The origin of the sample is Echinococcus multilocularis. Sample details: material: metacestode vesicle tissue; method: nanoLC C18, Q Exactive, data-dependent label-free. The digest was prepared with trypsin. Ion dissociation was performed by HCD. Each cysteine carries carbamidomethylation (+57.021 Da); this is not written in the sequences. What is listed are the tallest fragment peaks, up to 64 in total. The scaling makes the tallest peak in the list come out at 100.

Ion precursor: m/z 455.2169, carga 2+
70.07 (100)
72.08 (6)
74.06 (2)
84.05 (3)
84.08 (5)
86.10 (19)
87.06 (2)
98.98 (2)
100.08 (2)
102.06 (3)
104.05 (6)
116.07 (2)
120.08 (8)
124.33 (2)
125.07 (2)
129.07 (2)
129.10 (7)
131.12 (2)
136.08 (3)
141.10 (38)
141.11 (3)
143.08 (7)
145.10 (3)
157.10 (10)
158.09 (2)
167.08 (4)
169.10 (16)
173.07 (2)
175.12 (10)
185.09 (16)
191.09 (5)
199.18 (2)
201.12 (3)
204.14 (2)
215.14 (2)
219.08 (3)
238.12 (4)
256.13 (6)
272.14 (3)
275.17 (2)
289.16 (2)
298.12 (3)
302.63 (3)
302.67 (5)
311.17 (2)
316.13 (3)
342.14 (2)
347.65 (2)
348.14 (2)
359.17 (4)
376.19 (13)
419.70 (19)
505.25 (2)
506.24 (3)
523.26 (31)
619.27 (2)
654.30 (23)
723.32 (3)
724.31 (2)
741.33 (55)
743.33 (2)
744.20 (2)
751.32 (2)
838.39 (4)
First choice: APSMFSNR (confidence 0.99)
PTMs: none
Chemical formula: C38H60N12O12S
Monoisotopic mass: 908.4174 Da
Bonds covered: 7 of 7
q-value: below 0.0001
Source protein: Small ribosomal subunit protein eS1 (EmuJ_001011600, A0A068YJF4)
Order not shown by the fragments: none
Assignments:
  70.07 immonium P
  741.33 y6
  141.10 a2
  523.26 y4
  654.30 y5
  419.70 y7++
  169.10 b2
  185.09 int(PS)
  376.19 y3
  175.12 y1
  157.10 int(PS-CO)
  120.08 immonium F
  104.05 immonium M
  256.13 b3
  191.09 int(SM-CO)
  167.08 int(PS-H2O)
  238.12 b3-H2O
  359.17 y3-NH3
  838.39 y7
  723.32 y6-H2O
  219.08 int(SM)
  316.13 int(PSM)
  298.12 int(PSM-H2O)
  272.14 y2-NH3
  506.24 y4-NH3
  724.31 y6-NH3
  289.16 y2
  158.09 y1-NH3
  87.06 immonium N
  505.25 y4-H2O